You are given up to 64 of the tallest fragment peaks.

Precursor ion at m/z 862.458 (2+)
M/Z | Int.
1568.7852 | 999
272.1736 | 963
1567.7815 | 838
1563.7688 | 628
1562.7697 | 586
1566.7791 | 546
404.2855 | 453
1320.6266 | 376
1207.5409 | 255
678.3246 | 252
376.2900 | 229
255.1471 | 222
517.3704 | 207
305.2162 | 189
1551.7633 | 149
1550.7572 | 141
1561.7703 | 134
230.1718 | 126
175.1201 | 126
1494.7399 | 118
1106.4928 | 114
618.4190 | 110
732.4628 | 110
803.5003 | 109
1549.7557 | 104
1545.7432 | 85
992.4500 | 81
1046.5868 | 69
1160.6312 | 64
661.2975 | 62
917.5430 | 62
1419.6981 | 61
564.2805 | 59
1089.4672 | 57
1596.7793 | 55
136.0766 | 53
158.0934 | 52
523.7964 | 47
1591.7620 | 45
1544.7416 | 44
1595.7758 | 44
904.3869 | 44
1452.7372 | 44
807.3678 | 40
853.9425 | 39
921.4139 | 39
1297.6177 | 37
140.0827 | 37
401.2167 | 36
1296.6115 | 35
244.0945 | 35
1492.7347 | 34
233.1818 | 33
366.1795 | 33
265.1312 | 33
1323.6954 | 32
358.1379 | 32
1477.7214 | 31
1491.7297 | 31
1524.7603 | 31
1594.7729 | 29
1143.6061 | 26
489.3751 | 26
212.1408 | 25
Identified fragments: 175.12 [y1 +R], 272.17 [y2 +P], 401.22 [y3 +E], 564.28 [y4 +Y], 678.32 [y5 +N], 807.37 [y6 +E], 921.41 [y7 +N], 992.45 [y8 +A], 1106.49 [y9 +N], 1207.54 [y10 +T], 1320.63 [y11 +I], 404.29 [b1 +(tmtpro)-V], 517.37 [b2 +I], 618.42 [b3 +T], 732.46 [b4 +N], 803.50 [b5 +A], 917.54 [b6 +N], 1046.59 [b7 +E], 1160.63 [b8 +N], 1323.70 [b9 +Y], 1452.74 [b10 +E], 158.09 [y1-NH3], 255.15 [y2-NH3], 661.30 [y5-NH3], 904.39 [y7-NH3], 1089.47 [y9-NH3], 1143.61 [b8-NH3], 376.29 [a1], 489.38 [a2], 853.94 [precursor-NH3++], 244.09 [NE internal], 358.14 [NEN internal], 136.08 [Y immonium], 305.22 [tag ion]
Best candidate: (tmtpro)-VITNANENYEPR
Confidence in the match: 99%
Modifications: a TMTpro tag on the N-terminus
Molecular formula: C68[13C]7H119N19[15N]2O25
Calculated mass: 1722.8862 Da
Explained intensity: 48%
Cleavages seen: 11 of 11
Neutral mass: 1722.901 Da

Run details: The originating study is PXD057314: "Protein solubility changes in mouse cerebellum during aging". The sample is from Mus musculus. The sample: run type: fraction series; material: cerebellum; fraction: 54. Enzymatic digestion was performed using trypsin. Instrument = Orbitrap Exploris 480; fragmentation = HCD.